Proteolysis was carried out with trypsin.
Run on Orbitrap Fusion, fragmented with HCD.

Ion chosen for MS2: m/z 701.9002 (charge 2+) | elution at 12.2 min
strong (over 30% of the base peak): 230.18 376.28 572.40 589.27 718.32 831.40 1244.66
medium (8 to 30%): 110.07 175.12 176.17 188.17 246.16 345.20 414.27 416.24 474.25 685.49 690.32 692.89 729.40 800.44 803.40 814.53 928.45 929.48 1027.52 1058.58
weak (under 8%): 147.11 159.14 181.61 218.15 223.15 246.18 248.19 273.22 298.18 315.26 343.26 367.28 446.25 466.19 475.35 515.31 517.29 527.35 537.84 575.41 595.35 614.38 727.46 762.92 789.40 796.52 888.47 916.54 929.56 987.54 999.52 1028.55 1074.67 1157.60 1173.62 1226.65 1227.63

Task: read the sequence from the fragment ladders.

With a charge of 2+, the precursor at m/z 701.9002 amounts to 1401.786 Da as a neutral molecule.

y fragments, read from the C-terminus, starting with one water and one proton (19.018):
y1 376.28: +357.26 = K(+229.16)
y2 475.35: +99.07 = V
y3 572.40: +97.05 = P
y4 685.49: +113.09 = L/I
y5 814.53: +129.04 = E
y6 929.56: +115.03 = D
Subtracting the last y ion from MH+: 473.23 = a gap, perhaps D + E, or M(+15.99) + P, after taking off the terminal +229.16

b ions, from the N-terminus, starting at a proton (1.007):
b1 345.20: +344.19 = D with the terminal +229.16
b2 474.25: +129.05 = E
b3 589.27: +115.02 = D
b4 718.32: +129.05 = E
b5 831.40: +113.08 = L/I
b6 928.45: +97.05 = P
b7 1027.52: +99.07 = V
Delta mass, final b ion to full peptide (MH+ minus water): 357.26 = K(+229.16)

The peptide assignment is (tmt)-DEDELPVK(tmt), for which the calculated mass is 1401.776 Da. Telling L from I takes more than these masses.

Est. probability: 99%
Annotation:
345.20,b1
376.28,y1
446.25,a2
474.25,b2
475.35,y2
572.40,y3
589.27,b3
685.49,y4
690.32,a4
692.89,precursor-H2O²⁺
718.32,b4
796.52,y5-H2O
803.40,a5
814.53,y5
831.40,b5
928.45,b6
929.56,y6
999.52,a7
1027.52,b7